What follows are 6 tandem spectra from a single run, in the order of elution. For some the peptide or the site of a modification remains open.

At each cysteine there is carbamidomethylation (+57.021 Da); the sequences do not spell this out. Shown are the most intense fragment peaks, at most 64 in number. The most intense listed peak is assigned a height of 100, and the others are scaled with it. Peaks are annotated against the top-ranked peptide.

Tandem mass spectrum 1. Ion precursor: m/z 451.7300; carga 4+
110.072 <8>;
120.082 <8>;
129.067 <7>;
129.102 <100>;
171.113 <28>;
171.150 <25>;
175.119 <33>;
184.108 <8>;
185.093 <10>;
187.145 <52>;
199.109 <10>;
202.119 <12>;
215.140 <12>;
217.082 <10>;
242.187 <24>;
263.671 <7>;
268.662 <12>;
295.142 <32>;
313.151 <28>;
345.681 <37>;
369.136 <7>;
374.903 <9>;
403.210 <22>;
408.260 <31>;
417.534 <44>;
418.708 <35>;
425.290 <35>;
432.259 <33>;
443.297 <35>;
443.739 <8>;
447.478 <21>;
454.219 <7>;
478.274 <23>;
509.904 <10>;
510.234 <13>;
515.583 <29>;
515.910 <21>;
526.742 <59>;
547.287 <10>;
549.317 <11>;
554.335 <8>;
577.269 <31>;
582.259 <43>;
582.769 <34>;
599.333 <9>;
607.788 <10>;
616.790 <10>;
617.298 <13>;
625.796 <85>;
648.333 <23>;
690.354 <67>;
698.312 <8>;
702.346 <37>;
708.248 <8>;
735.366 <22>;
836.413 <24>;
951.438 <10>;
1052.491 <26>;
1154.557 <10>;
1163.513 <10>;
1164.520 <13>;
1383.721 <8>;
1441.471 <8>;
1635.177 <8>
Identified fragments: 175.119 is y(1) +R; 432.259 is y(3) +KE; 547.287 is y(4) +D; 648.333 is y(5) +T; 735.366 is y(6) +S; 836.413 is y(7) +T; 418.708 is y(7)(2+); 951.438 is y(8) +D; 1052.491 is y(9) +T; 526.742 is y(9)(2+); 577.269 is y(10)(2+) +T; 625.796 is y(11)(2+) +P; 417.534 is y(11)(3+); 242.187 is b(2) +KL; 554.335 is b(5) +PSQ; 616.790 is y(11)-H2O(2+); 408.260 is b(4)-H2O; 268.662 is b(5)-H2O(2+); 447.478 is parent-NH3(4+); 295.142 is internal PSQ-H2O; 313.151 is internal PSQ
Top candidate: KLPSQPTTDTSTDKER (very strong)

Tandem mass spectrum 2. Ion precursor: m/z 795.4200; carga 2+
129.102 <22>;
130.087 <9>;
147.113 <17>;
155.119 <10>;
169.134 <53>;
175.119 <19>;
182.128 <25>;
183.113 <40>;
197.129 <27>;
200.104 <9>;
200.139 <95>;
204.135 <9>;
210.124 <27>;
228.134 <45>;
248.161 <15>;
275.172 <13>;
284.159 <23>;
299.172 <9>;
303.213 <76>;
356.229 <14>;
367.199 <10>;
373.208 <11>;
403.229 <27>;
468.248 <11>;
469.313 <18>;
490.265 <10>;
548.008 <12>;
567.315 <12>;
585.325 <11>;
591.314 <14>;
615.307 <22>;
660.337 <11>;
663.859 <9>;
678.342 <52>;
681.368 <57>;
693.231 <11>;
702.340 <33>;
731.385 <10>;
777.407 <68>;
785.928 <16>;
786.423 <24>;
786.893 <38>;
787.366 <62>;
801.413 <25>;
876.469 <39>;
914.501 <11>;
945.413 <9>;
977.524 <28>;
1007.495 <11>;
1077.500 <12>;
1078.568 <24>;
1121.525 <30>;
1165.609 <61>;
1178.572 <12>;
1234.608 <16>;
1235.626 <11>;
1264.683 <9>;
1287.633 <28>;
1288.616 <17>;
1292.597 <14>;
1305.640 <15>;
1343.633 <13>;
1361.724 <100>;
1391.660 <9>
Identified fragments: 147.113 is y(1) +K; 204.135 is y(2) +G; 275.172 is y(3) +A; 403.229 is y(4) +Q; 490.265 is y(5) +S; 591.314 is y(6) +T; 678.342 is y(7) +S; 777.407 is y(8) +V; 876.469 is y(9) +V; 977.524 is y(10) +T; 1078.568 is y(11) +T; 1165.609 is y(12) +S; 1264.683 is y(13) +V; 1361.724 is y(14) +P; 681.368 is y(14)(2+); 228.134 is b(2) +QV; 129.102 is y(1)-H2O; 130.087 is y(1)-NH3; 660.337 is y(7)-H2O; 210.124 is b(2)-H2O; 200.139 is a(2); 785.928 is parent-H2O(2+); 786.423 is parent-NH3(2+); 169.134 is internal VP-CO; 197.129 is internal VP; 200.104 is internal QA; 284.159 is internal PVS; 585.325 is internal PVSTTV
Top candidate: QVPVSTTVVSTSQAGK isolated at M+1 (moderate); or Q(deam)VPVSTTVVSTSQAGK (very weak)
The 1 Da shift has two readings: isotope or deamidation.

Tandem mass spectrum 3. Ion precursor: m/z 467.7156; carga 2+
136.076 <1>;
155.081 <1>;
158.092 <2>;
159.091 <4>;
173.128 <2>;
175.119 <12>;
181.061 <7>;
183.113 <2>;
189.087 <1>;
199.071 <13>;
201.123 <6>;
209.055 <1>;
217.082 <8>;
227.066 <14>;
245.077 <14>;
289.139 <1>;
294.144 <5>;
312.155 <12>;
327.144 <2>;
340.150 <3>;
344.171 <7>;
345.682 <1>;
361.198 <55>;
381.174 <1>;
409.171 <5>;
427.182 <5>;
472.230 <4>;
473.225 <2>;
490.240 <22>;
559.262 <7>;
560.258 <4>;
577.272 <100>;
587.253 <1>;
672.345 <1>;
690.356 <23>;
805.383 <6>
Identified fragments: 175.119 is y(1) +R; 361.198 is y(2) +W; 490.240 is y(3) +E; 577.272 is y(4) +S; 289.139 is y(4)(2+); 690.356 is y(5) +I; 345.682 is y(5)(2+); 805.383 is y(6) +N(deam); 245.077 is b(2) +EN(deam); 158.092 is y(1)-NH3; 344.171 is y(2)-NH3; 472.230 is y(3)-H2O; 559.262 is y(4)-H2O; 672.345 is y(5)-H2O; 227.066 is b(2)-H2O; 340.150 is b(3)-H2O; 427.182 is b(4)-H2O; 217.082 is a(2); 173.128 is internal IS-CO; 183.113 is internal IS-H2O; 201.123 is internal IS; 159.091 is imm(W)
Top candidate: EN(deam)ISEWR (very strong)

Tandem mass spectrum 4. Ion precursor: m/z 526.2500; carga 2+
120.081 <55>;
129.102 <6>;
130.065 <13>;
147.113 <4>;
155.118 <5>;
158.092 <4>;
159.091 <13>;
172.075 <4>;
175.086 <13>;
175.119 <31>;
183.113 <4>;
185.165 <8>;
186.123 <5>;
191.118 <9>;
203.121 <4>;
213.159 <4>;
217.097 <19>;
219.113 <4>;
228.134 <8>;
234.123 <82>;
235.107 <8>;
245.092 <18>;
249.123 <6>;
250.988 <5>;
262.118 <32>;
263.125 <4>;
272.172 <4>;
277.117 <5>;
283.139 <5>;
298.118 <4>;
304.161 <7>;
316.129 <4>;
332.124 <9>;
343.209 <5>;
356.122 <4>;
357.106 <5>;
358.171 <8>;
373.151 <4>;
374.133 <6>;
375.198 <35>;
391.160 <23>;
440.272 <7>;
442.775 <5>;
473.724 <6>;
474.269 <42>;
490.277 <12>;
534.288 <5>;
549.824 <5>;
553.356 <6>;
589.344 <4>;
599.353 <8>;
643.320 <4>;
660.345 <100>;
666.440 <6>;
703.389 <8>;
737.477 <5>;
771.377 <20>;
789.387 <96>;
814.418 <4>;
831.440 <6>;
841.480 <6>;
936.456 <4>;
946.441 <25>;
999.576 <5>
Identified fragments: 175.119 is y(1) +R; 304.161 is y(2) +E; 375.198 is y(3) +A; 474.269 is y(4) +V; 660.345 is y(5) +W; 789.387 is y(6) +E; 936.456 is y(7) +F; 262.118 is b(2) +NF; 391.160 is b(3) +E; 158.092 is y(1)-NH3; 358.171 is y(3)-NH3; 643.320 is y(5)-NH3; 771.377 is y(6)-H2O; 245.092 is b(2)-NH3; 373.151 is b(3)-H2O; 374.133 is b(3)-NH3; 234.123 is a(2); 249.123 is internal FE-CO; 277.117 is internal FE; 298.118 is internal EW-H2O; 316.129 is internal EW; 120.081 is imm(F); 159.091 is imm(W)
Top candidate: NFEWVAER isolated at M+1 (strong)

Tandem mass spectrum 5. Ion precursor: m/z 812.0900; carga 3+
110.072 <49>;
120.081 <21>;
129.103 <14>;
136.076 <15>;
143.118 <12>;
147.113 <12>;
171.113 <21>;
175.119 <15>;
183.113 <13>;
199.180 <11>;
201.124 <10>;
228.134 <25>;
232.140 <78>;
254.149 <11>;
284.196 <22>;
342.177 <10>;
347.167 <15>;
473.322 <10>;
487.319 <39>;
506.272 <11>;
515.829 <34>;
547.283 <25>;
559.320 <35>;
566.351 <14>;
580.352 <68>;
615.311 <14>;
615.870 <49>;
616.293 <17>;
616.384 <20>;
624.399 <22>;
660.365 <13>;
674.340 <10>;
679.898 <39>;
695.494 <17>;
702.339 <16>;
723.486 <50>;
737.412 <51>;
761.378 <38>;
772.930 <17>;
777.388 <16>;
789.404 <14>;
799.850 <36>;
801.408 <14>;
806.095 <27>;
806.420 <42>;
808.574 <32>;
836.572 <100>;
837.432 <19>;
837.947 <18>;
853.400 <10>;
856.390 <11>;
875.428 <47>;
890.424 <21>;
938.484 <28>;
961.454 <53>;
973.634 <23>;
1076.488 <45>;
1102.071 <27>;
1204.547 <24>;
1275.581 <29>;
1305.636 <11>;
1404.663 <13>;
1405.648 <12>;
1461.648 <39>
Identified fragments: 175.119 is y(1) +R; 232.140 is y(2) +G; 347.167 is y(3) +D; 559.320 is y(5) +LV; 674.340 is y(6) +D; 761.378 is y(7) +S; 890.424 is y(8) +E; 961.454 is y(9) +A; 1076.488 is y(10) +D; 1204.547 is y(11) +Q; 1275.581 is y(12) +A; 1461.648 is y(14) +GE; 799.850 is y(15)(2+) +H; 856.390 is y(16)(2+) +I; 723.486 is b(7); 836.572 is b(8) +I; 973.634 is b(9) +H; 487.319 is b(9)(2+); 515.829 is b(10)(2+) +G; 580.352 is b(11)(2+) +E; 615.870 is b(12)(2+) +A; 679.898 is b(13)(2+) +Q; 737.412 is b(14)(2+) +D; 772.930 is b(15)(2+) +A; 938.484 is b(18)(2+) +ESD; 1102.071 is b(21)(2+) +LVD; 695.494 is a(7); 808.574 is a(8); 806.095 is parent-H2O(3+); 806.420 is parent-NH3(3+); 143.118 is internal LG-CO; 171.113 is internal LG; 284.196 is internal LGI; 110.072 is imm(H)
Top candidate: LRLGIAVIHGEAQDAESDLVDGR (very strong)

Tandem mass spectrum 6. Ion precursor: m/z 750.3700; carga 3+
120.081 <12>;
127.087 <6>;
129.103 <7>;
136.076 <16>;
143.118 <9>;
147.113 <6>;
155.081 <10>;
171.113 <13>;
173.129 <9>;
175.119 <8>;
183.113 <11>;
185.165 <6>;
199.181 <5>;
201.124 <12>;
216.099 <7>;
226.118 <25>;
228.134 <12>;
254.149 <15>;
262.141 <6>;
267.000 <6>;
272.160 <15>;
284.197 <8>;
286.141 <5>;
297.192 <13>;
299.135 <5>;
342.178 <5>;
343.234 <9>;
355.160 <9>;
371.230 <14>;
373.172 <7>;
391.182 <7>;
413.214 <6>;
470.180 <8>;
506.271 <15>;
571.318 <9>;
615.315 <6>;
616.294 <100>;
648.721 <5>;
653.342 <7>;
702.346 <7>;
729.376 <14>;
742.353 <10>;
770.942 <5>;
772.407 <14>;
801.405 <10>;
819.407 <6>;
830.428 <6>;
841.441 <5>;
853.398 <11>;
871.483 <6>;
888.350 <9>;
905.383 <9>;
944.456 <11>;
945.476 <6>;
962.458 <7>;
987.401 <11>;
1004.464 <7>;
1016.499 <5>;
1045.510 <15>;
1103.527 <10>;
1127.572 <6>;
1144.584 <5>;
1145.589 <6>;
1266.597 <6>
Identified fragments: 147.113 is y(1) +K; 391.182 is y(3) +DE; 616.294 is y(5) +PQ; 729.376 is y(6) +I; 830.428 is y(7) +T; 944.456 is y(8) +N; 1045.510 is y(9) +T; 1144.584 is y(10) +V; 228.134 is b(2) +IN; 129.103 is y(1)-H2O; 373.172 is y(3)-H2O; 1127.572 is y(10)-NH3; 120.081 is imm(F); 1145.589 is y(10) M+1
Top candidate: INTACFEAVVVTNTIPQDEK (strong)

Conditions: The sample was obtained from Homo sapiens. The protease here was trypsin. Fragmentation method: HCD.